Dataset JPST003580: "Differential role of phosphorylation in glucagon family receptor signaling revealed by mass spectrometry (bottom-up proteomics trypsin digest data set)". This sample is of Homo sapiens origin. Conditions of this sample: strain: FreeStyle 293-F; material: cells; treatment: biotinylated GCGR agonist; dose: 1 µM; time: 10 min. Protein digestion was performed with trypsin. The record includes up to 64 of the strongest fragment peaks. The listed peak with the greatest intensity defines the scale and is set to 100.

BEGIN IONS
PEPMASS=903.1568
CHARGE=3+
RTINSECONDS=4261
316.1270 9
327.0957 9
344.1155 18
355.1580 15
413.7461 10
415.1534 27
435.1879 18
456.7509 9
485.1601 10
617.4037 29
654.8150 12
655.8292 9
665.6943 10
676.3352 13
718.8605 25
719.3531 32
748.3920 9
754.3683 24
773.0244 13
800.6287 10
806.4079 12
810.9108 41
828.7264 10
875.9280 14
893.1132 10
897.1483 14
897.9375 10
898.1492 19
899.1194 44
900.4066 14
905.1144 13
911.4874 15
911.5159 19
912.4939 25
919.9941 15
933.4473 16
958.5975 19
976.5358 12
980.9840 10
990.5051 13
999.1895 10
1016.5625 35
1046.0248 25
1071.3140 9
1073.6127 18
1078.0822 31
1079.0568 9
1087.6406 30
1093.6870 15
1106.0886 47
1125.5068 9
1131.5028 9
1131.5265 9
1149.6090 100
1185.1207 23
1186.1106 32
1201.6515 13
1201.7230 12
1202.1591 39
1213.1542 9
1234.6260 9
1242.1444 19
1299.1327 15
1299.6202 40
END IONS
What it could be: {"(cam)-TFEQLHSTIGHQALEDILPFLLK": "very weak"}
Assignments:
mz,ion
435.1879,b3
617.4037,y5
654.8150,b11 2+
676.3352,b5
718.8605,b12 2+
754.3683,b13 2+
810.9108,b14 2+
897.1483,parent-H2O 3+
900.4066,b7
958.5975,y8
980.9840,b17-NH3 2+
1016.5625,y18 2+
1046.0248,b18 2+
1087.6406,y9
1201.6515,y21 2+